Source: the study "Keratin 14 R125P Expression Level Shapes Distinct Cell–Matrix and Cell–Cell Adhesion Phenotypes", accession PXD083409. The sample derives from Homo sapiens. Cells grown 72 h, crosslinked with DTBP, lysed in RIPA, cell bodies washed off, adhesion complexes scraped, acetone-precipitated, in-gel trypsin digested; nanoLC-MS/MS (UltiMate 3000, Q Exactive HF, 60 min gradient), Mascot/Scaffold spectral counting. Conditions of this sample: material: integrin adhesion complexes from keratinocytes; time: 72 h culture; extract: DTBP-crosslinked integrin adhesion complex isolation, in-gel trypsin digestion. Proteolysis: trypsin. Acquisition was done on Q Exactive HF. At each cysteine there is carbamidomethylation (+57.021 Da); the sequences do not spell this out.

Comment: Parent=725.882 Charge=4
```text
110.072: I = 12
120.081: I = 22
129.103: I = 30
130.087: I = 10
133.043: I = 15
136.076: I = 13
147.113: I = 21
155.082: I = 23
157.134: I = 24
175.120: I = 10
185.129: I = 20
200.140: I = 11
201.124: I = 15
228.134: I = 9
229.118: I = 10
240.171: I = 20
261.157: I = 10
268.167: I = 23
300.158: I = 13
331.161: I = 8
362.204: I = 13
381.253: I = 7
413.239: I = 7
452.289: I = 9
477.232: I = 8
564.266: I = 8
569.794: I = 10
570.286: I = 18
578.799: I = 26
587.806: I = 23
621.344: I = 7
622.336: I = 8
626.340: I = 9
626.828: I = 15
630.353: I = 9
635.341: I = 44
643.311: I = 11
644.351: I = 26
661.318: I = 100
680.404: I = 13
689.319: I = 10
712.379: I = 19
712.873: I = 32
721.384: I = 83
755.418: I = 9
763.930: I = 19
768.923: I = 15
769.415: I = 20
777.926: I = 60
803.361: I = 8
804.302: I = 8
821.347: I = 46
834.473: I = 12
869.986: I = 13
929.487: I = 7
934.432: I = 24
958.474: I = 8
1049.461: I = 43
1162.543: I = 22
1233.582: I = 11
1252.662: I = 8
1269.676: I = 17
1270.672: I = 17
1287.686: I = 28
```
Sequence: QVASHVGLHSASIPGILALDLCPSDTNK [99%]
PTMs: only the fixed ones
Cleavages seen: 17 of 27
Source protein: Pre-mRNA-processing factor 19 (PRPF19, Q9UMS4)
Organism: Homo sapiens
Residues whose order the peaks leave open: Q1-V2, A3-V6, G7-S12, P14-G15
Marked peaks:
Imm-H	110.07
y1-H2O	129.10
y1-NH3	130.09
Imm-C(cam)	133.04
y1	147.11
int PG	155.08
int LA-CO	157.13
int LA	185.13
a2	200.14
int SI	201.12
b2	228.13
int LD	229.12
y2	261.16
int IPG	268.17
int ALD	300.16
y6++	331.16
y3	362.20
int IPGI	381.25
int LALD	413.24
int PGILA	452.29
y4	477.23
y5	564.27
b12-H2O++	578.80
b12++	587.81
b6	622.34
b13-H2O++	635.34
y6-H2O	643.31
b13++	644.35
y6	661.32
b15-H2O++	712.38
b15-NH3++	712.87
b15++	721.38
b16-H2O++	768.92
b16-NH3++	769.42
b16++	777.93
y7	821.35
b17++	834.47
b18++	869.99
y8	934.43
y9	1049.46
y10	1162.54
y11	1233.58
b13-H2O	1269.68
b13-H2O iso1	1270.67
b13	1287.69